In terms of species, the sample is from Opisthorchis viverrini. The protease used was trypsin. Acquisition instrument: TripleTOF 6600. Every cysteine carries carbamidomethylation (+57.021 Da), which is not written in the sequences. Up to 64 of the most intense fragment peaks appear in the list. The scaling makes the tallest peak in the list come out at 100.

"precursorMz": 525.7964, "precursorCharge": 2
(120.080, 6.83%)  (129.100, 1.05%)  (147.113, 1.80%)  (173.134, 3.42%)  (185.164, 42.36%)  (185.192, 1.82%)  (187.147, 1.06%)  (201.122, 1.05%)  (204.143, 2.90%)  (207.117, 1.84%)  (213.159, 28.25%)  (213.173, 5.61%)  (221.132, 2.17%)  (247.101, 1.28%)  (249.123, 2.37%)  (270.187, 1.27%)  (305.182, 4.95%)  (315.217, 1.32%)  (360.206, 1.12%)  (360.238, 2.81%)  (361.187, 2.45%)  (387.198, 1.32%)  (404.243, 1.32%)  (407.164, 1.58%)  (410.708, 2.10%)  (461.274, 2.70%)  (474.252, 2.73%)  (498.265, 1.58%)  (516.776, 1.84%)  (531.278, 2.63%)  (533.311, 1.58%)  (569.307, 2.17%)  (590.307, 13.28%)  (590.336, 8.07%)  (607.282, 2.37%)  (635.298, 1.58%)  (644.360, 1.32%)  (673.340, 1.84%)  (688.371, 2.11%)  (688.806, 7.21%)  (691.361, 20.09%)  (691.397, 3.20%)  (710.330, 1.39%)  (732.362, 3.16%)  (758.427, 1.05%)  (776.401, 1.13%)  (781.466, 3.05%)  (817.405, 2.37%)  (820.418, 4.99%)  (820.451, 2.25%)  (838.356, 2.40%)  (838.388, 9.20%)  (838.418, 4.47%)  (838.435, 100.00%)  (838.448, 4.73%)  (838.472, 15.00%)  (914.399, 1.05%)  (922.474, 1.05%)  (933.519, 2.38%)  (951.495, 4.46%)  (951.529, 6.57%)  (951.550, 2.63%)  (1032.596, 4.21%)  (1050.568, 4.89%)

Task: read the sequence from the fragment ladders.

Precursor m/z 525.7964, charge 2+, neutral mass 1049.578 Da.

y series, read from the C-terminus, beginning at water plus a proton (19.018):
y1 147.113: +128.095 = K
y3 305.182: +158.069 = possibly A + S, or G + T
y4 404.243: +99.061 = V
y 590.307: +186.064 = possibly W, or A + D, or E + G
y 691.361: +101.054 = T
y 838.435: +147.074 = F
y 951.529: +113.094 = L/I
How far from the last y ion to MH+? 99.06 = V

b ions: N-terminus first, starting mass one proton (1.007):
b2 213.159: +212.152 = possibly L/I + V
b4 461.274: +248.115 = possibly F + T

Partial sequence: VLFT[gap 186.064]V[gap 158.069]K. Leu and Ile weigh the same, so both are written L.

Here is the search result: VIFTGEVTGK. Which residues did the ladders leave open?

186.064 = GE (calculated 186.064)
158.069 = TG (calculated 158.069)
Calculated mass 1049.576 Da; observed 1049.578 Da.

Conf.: 99%
Fragment assignments:
ion	m/z
imm. F	120.080
y1	147.113
a2	185.164
VT internal	201.122
b2	213.159
FT internal	249.123
y3	305.182
y4	404.243
y8-H2O^2	410.708
b4	461.274
y6	590.307
y7-H2O	673.340
y7	691.361
y8-H2O	820.418
y8	838.435
y9-H2O	933.519
y9	951.529